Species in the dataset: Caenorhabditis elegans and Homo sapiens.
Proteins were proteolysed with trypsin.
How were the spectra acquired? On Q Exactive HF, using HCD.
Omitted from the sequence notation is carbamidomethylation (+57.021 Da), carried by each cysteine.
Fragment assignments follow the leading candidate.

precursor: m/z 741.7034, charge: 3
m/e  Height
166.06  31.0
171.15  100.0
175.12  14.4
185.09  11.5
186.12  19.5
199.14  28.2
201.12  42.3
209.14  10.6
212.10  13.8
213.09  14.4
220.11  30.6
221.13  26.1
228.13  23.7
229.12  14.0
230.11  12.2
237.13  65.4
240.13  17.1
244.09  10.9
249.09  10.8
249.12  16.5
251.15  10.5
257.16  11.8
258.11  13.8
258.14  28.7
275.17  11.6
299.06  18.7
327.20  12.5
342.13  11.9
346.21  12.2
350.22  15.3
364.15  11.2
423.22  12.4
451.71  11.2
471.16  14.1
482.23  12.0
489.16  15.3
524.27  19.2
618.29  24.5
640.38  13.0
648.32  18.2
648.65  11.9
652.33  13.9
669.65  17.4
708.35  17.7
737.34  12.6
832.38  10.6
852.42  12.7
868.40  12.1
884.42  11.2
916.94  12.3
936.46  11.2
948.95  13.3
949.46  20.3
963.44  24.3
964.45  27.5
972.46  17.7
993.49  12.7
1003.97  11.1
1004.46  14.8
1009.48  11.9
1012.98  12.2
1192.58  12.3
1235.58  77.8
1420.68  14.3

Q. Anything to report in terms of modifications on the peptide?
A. Modified: yes (oxidation on M6).

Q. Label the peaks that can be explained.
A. 171.15: a2, 199.14: b2, 258.14: y2-H2O, 327.20: b3, 342.13: internal PED, 423.22: y3, 524.27: y4, 618.29: y10(2+), 652.33: y5, 852.42: y15-CH4SO(2+), 884.42: y15(2+), 916.94: y16-CH4SO(2+), 948.95: y16(2+), 1003.97: y17-H2O(2+), 1004.46: y17-NH3(2+), 1009.48: y8, 1012.98: y17(2+), 1235.58: y10, 1420.68: y12

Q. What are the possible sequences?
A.
* VVQETM[+15.9949]VGKPEDEIQTFEK	0.99

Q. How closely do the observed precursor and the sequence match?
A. Using the theoretical m/z of 741.6998, one obtains an error of +4.8 ppm.

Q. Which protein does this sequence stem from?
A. Fanconi anemia group I protein (CELE_D2030.3, P90790, Caenorhabditis elegans), residues 7 to 25.

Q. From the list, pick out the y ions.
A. y3, y4, y5, y8, y10, y12, y15, y16 and y17.